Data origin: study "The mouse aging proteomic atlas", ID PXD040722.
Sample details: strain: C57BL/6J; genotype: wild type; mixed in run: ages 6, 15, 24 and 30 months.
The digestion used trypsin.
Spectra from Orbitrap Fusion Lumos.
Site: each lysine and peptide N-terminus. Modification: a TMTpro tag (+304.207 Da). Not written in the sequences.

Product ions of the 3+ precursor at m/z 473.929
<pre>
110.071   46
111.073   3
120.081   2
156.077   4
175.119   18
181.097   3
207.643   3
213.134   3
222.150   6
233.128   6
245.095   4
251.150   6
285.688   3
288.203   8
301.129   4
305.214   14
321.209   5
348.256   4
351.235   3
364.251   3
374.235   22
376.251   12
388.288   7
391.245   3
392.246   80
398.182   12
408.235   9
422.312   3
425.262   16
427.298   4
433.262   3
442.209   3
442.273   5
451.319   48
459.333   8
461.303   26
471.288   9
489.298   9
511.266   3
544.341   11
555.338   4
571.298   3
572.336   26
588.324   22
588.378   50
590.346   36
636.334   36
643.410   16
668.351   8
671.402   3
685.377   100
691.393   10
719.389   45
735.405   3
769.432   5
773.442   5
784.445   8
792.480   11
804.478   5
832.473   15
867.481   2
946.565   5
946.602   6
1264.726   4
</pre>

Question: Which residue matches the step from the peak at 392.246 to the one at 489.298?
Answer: Spacing 97.052 -> proline (P), residue mass 97.053.

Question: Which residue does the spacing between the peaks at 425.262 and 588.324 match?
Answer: The peaks are 163.062 apart, matching tyrosine (Y) with residue mass 163.063.

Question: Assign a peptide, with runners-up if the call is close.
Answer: {"SPM[+15.9949]VPYHIR": 0.99}

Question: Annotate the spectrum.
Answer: [(110.071, "Imm-H"), (111.073, "Imm-H 13C"), (175.119, "y1"), (213.134, "y3^2+"), (245.095, "internal PM[+15.9949]"), (251.150, "internal HI"), (288.203, "y2"), (301.129, "internal YH"), (305.214, "tag ion"), (364.251, "a1"), (392.246, "b1"), (398.182, "internal PYH"), (408.235, "y3-17"), (425.262, "y3"), (461.303, "a2"), (471.288, "b2-18"), (489.298, "b2"), (511.266, "internal PYHI"), (571.298, "y4-17"), (572.336, "b3-64"), (588.324, "y4"), (636.334, "b3"), (668.351, "y5-17"), (671.402, "b4-64"), (685.377, "y5"), (735.405, "b4"), (784.445, "y6"), (867.481, "y7-64")]

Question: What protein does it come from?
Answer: N-acetyltransferase 8 (GCN5-related) family member 1 (Nat8f1, E9PUL7), residues 9 to 17.

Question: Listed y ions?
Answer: y1, y2, y3, y4, y5 and y6.

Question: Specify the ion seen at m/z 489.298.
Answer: At m/z 489.298: b2, corresponding to the first 2 residues (SP), charge 1+.

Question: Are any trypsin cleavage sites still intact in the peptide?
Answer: The peptide contains none.